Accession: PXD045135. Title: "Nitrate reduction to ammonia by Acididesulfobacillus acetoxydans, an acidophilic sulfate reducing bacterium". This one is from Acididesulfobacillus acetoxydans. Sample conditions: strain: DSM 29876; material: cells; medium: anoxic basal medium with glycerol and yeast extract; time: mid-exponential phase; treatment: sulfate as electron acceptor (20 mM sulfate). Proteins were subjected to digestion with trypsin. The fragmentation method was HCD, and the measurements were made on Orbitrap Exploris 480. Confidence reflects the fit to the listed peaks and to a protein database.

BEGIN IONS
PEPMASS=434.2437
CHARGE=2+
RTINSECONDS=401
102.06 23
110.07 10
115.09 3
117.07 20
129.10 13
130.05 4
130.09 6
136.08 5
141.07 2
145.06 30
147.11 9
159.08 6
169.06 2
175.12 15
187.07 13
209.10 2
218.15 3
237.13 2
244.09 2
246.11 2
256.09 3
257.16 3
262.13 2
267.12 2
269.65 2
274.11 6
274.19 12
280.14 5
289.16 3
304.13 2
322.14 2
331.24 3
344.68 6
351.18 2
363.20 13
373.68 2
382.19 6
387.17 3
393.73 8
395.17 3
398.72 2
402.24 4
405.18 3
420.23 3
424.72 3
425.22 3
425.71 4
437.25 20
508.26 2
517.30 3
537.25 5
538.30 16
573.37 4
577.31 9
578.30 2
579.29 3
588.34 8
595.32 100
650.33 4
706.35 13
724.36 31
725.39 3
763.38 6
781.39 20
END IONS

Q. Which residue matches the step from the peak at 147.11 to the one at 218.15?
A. gap=71.04; residue=alanine (A); residue mass=71.04

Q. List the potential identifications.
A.
#1 AAHAADLAK 0.90

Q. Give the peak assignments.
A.
- 363.20: y(7)++
- 129.10: y(1)-H2O
- 110.07: Imm-H
- 147.11: y(1)
- 588.34: y(6)
- 130.09: y(1)-NH3
- 280.14: b(3)
- 537.25: b(6)
- 650.33: b(7)
- 331.24: y(3)
- 115.09: a(2)
- 725.39: y(7)
- 517.30: y(5)
- 218.15: y(2)
- 398.72: y(8)++
- 262.13: b(3)-H2O
- 351.18: b(4)

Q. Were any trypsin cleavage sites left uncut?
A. Count: 0.

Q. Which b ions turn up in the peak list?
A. b3, b4, b6 and b7.

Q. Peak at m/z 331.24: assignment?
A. m/z 331.24 = y(3); the last 3 residues (LAK), charge 1+.

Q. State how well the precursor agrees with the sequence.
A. The m/z should be 434.2378 in theory, so the error is +13.6 ppm.